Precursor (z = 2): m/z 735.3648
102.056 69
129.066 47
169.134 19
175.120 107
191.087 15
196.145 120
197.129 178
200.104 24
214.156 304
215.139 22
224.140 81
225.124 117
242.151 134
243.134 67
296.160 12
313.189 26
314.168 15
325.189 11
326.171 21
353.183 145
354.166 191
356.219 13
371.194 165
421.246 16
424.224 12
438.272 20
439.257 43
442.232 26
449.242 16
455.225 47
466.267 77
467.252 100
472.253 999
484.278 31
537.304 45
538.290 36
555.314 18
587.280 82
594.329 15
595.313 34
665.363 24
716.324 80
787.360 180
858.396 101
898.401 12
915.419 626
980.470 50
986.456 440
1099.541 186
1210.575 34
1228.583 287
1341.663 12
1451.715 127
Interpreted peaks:
175.120: y1
472.253: y4
587.280: y5
716.324: y6
787.360: y7
858.396: y8
915.419: y9
986.456: y10
1099.541: y11
1228.583: y12
1341.663: y13
242.151: b2
371.194: b3
484.278: b4
555.314: b5
455.225: y4-17
898.401: y9-17
1210.575: y12-18
224.140: b2-18
225.124: b2-17
353.183: b3-18
354.166: b3-17
466.267: b4-18
467.252: b4-17
537.304: b5-18
538.290: b5-17
594.329: b6-18
595.313: b6-17
665.363: b7-18
980.470: b10-18
214.156: a2
129.066: int. AG
200.104: int. AGA
215.139: int. IE-28
243.134: int. IE
313.189: int. LAGA
356.219: int. IEL
102.056: immonium E
Proposed peptide: QIELAGAAEDPAER
ID confidence: secure
Molecular formula: C61H100N18O24 | Mass error: -0.5 ppm | Bond coverage: 11 of 13 | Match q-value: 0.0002 | Order not fixed by the main ion series: P11-E13

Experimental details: The biological material was derived from Streptomyces rimosus subsp. rimosus. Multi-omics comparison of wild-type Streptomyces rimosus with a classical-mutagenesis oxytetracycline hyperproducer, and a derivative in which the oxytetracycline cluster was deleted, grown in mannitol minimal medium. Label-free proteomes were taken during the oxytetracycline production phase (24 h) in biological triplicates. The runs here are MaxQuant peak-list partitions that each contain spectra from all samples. Enzyme: trypsin. Note that the instrument was Q Exactive HF. Fragments with a clear isotope pattern were recalculated as singly charged ions.